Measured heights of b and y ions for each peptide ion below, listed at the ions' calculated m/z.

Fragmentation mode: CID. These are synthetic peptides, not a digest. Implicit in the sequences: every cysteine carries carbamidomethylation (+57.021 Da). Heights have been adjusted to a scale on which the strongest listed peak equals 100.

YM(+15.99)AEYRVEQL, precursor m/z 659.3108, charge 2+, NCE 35
260.1605 8 y2+
311.1060 26 b2+
382.1431 10 b3+
389.2031 10 y3+
415.6787 1 b6++
465.2129 2 b7++
488.2715 4 y4+
504.2614 1 y8++
511.1857 14 b4+
529.7342 9 b8++
577.7792 5 y9++
593.7635 98 b9++
644.3726 14 y5+
674.2490 4 b5+
807.4359 31 y6+
830.3502 14 b6+
929.4186 27 b7+
936.4785 23 y7+
1007.5156 100 y8+
1058.4612 48 b8+
1154.5510 1 y9+
1186.5198 3 b9+

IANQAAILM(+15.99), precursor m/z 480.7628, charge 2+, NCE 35
166.0532 28 y1+
185.1284 3 b2+
279.1373 82 y2+
299.1714 2 b3+
392.2214 97 y3+
427.2299 9 b4+
463.2585 48 y4+
498.2671 19 b5+
534.2956 8 y5+
569.3042 100 b6+
662.3542 3 y6+
682.3882 68 b7+
776.3971 2 y7+
795.4723 31 b8+

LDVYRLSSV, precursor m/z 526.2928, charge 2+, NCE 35
205.1183 46 y2+
229.1183 46 b2+
292.1503 11 y3+
328.1867 26 b3+
380.7213 2 b6++
405.2344 14 y4+
412.2372 45 y7++
424.2372 6 b7++
467.7533 51 b8++
469.7507 2 y8++
491.2500 9 b4+
561.3355 32 y5+
647.3511 32 b5+
724.3988 97 y6+
760.4352 36 b6+
823.4672 100 y7+
847.4672 93 b7+
934.4993 27 b8+
938.4942 12 y8+

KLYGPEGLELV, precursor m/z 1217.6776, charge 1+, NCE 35
462.2711 2 b4+
530.3184 1 y5+
688.3665 23 b6+
745.3879 7 b7+
756.4138 16 y7+
813.4352 20 y8+
858.4720 37 b8+
976.4986 14 y9+
987.5146 55 b9+
1089.5826 8 y10+
1100.5986 100 b10+

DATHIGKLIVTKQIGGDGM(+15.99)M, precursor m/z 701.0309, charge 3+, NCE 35
297.0937 3 y2+
354.1152 6 y3+
418.7349 4 b8++
425.1779 5 b4+
469.1421 4 y4+
475.2769 11 b9++
476.7150 1 y9++
524.8111 16 b10++
526.1636 10 y5+
527.2388 4 y10++
538.2620 10 b5+
575.3350 7 b11++
576.7730 4 y11++
583.1851 32 y6+
595.2834 4 b6+
633.3151 5 y12++
639.3824 14 b12++
689.8571 4 y13++
703.4117 1 b13++
723.3784 5 b7+
759.9537 100 b14++
782.4153 10 y15++
788.4645 44 b15++
816.9752 14 b16++
824.3277 6 y8+
836.4625 6 b8+
838.9573 5 y16++
874.4887 48 b17++
902.9995 26 b18++
907.4868 6 y17++
949.5466 9 b9+
952.4227 7 y9+
958.0106 2 y18++
976.5172 52 b19++
1048.6150 8 b10+
1053.4703 11 y10+
1149.6626 3 b11+
1152.5387 6 y11+

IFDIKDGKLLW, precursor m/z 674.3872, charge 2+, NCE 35
205.0972 14 y1+
261.1598 29 b2+
318.1812 24 y2+
376.1867 94 b3+
430.2554 8 y7++
431.2653 4 y3+
459.2582 2 b8++
486.7975 33 y8++
489.2708 16 b4+
515.8002 26 b9++
544.3110 60 y9++
559.3602 18 y4+
572.3422 100 b10++
616.3817 24 y5+
617.3657 56 b5+
731.4086 51 y6+
732.3926 32 b6+
789.4141 5 b7+
859.5036 75 y7+
917.5091 25 b8+
972.5877 35 y8+
1030.5931 59 b9+
1087.6146 51 y9+
1143.6772 40 b10+
1234.6830 4 y10+

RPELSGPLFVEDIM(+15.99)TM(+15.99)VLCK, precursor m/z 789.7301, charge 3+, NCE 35
292.1635 1 b5++
307.1435 25 y2+
320.6743 2 b6++
333.6693 5 y5++
369.2007 4 b7++
383.2037 6 b3+
384.1931 2 y6++
420.2275 29 y3+
425.7427 9 b8++
457.7108 14 y7++
496.2878 7 b4+
499.2769 11 b9++
514.2529 8 y8++
519.2960 28 y4+
548.8111 34 b10++
571.7664 7 y9++
583.3198 5 b5+
613.3324 28 b11++
636.2877 9 y10++
640.3413 17 b6+
666.3314 18 y5+
670.8459 34 b12++
685.8218 13 y11++
727.3879 60 b13++
737.3940 5 b7+
759.3561 18 y12++
767.3790 54 y6+
800.9056 7 b14++
850.4781 11 b8+
851.4294 22 b15++
864.4245 5 y14++
892.9352 5 y15++
914.4144 27 y7+
924.9471 29 b16++
936.4512 4 y16++
974.4814 54 b17++
992.9932 10 y17++
997.5466 21 b9+
1027.4984 15 y8+
1031.0234 100 b18++
1057.5145 6 y18++
1096.6150 13 b10+
1106.0409 5 y19++
1111.0387 66 b19++
1142.5254 10 y9+
1225.6576 7 b11+
1271.5680 9 y10+
1340.6844 6 b12+
1370.6365 2 y11+
1453.7686 2 b13+